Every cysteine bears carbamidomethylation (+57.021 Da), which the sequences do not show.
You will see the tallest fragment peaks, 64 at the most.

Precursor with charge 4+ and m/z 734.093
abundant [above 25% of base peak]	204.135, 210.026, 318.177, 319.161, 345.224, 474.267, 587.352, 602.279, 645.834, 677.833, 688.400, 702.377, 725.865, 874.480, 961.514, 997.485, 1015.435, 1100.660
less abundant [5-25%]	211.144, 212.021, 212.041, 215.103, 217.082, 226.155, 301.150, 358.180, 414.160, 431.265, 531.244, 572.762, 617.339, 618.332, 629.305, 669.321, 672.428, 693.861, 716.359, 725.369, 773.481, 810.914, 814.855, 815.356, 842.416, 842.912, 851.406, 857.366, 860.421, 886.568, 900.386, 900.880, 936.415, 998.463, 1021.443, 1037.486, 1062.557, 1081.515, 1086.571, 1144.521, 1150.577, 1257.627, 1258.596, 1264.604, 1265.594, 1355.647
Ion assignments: y6 at 688.400, y7 at 874.480, y5 at 587.352, y8 at 961.514, b10 at 1015.435, y3 at 345.224, y4 at 474.267, b6 at 602.279, y9 at 1062.557, b18 2+ at 900.880, b5 at 531.244, int PNSD at 414.160, b16 2+ 13C at 815.356, b21-H2O 2+ at 1021.443, b16 2+ at 814.855
Possible sequences:
1. AKESDAPNSDPKDSGEN[Deamidated]GATSWTLEGLR (75%)
2. AKESDAPNSDPKDSGENGATSWTLEGLR as its M+1 isotope (10%)
3. something unlisted (15%)

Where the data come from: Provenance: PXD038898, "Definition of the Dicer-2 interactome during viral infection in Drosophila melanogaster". The sample comes from Drosophila melanogaster. Experimental condition: material: whole adult flies; extract: anti-GFP immunoprecipitate. Digestion was done with trypsin. Note that the instrument was Q Exactive.